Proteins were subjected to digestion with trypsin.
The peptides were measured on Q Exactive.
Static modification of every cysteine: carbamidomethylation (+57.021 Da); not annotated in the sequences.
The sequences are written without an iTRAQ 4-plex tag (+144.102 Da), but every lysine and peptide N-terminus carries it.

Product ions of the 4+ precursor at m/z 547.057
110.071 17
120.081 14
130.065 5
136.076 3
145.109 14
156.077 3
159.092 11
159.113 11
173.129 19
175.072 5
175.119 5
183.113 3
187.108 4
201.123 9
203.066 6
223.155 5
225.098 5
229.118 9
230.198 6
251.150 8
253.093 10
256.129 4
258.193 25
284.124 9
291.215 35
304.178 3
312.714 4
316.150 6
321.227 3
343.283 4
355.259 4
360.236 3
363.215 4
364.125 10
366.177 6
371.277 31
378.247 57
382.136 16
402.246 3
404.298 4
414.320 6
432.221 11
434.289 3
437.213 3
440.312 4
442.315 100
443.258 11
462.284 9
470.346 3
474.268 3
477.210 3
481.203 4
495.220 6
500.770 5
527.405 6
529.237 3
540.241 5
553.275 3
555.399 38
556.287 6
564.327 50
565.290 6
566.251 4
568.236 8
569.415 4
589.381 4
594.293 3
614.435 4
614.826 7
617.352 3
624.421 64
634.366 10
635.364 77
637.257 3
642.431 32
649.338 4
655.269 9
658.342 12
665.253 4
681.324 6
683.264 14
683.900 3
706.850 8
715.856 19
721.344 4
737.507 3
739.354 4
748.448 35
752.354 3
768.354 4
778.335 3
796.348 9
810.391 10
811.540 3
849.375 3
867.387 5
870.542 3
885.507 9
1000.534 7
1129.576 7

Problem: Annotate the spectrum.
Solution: {"442.315": "b3", "635.364": "y4", "624.421": "b5-18", "378.247": "y2", "564.327": "y3", "555.399": "b4", "291.215": "y1", "748.448": "y5", "642.431": "b5", "371.277": "b2", "258.193": "b1", "173.129": "internal LS-28", "715.856": "y11^2", "110.071": "imm. H", "382.136": "internal EDH", "145.109": "whole tag", "658.342": "y10^2", "443.258": "y6^2", "159.092": "imm. W", "159.113": "internal SV-28", "253.093": "internal DH", "364.125": "internal EDH-18", "885.507": "y6", "229.118": "internal ID", "201.123": "internal LS", "706.850": "y11-18^2", "251.150": "internal HL", "1129.576": "y8", "614.826": "y9^2", "1000.534": "y7", "527.405": "a4", "203.066": "internal DS", "230.198": "a1", "414.320": "a3", "565.290": "y8^2", "495.220": "internal EDHL", "556.287": "y8-18^2", "316.150": "internal SID", "366.177": "internal DHL", "223.155": "internal HL-28", "500.770": "y7^2", "175.072": "internal DS-28", "225.098": "internal DH-28", "343.283": "a2", "614.435": "a5", "187.108": "internal SV", "481.203": "internal VEDH", "649.338": "y10-18^2", "737.507": "b6-18", "617.352": "y4-18", "870.542": "b7", "360.236": "y2-18", "437.213": "internal DHLA", "183.113": "internal LS-18"}

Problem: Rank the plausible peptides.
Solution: LIALSIDSVEDHLAWSK [high]

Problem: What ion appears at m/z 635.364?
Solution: The m/z 635.364 peak is y4, meaning the last 4 residues (AWSK), charge 1+.

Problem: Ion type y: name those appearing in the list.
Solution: y1, y2, y3, y4, y5, y6, y7, y8, y9, y10 and y11.